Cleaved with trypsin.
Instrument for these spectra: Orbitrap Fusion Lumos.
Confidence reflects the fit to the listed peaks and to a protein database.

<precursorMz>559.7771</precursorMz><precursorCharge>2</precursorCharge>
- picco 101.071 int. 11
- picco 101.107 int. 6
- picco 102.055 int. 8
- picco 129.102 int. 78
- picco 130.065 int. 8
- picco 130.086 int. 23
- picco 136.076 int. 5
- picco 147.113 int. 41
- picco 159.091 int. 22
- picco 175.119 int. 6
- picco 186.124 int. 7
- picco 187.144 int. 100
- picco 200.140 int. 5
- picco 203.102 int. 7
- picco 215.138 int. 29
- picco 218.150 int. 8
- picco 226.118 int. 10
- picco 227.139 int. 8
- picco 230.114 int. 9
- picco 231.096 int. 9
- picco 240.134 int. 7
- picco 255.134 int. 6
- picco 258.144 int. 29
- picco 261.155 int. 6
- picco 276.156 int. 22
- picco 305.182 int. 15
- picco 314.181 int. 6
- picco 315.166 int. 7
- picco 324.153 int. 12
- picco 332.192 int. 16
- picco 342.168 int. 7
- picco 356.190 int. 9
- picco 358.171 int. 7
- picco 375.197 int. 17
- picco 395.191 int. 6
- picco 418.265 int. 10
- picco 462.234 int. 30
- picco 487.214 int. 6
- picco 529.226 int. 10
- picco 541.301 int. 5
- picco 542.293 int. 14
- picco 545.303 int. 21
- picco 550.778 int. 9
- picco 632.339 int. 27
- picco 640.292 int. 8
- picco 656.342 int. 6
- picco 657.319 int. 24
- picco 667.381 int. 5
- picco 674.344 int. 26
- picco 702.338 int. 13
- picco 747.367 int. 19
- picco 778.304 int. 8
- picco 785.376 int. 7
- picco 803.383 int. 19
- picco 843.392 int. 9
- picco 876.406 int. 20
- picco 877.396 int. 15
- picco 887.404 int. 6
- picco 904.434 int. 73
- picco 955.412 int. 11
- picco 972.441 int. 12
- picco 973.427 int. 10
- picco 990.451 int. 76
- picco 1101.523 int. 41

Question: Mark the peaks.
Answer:
147.113  y1 +K
276.156  y2 +E
462.234  y3 +W
632.339  y5 +GL
747.367  y6 +D
876.406  y7 +E
990.451  y8 +N
487.214  b4
657.319  b6 +GL
843.392  b7 +W
972.441  b8 +E
129.102  y1-H2O
130.086  y1-NH3
258.144  y2-H2O
973.427  y8-NH3
226.118  b2-NH3
640.292  b6-NH3
955.412  b8-NH3
101.107  a1
102.055  immonium E
159.091  immonium W

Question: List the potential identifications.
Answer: KNEDGLWEK (99%)
Looks chimeric with: TLTEEGINNK, charge 2, m/z 559.79; its peaks: b2 215.138, y2 261.155, y3 375.197, y5 545.303, y6 674.344, y7 803.383, y8 904.434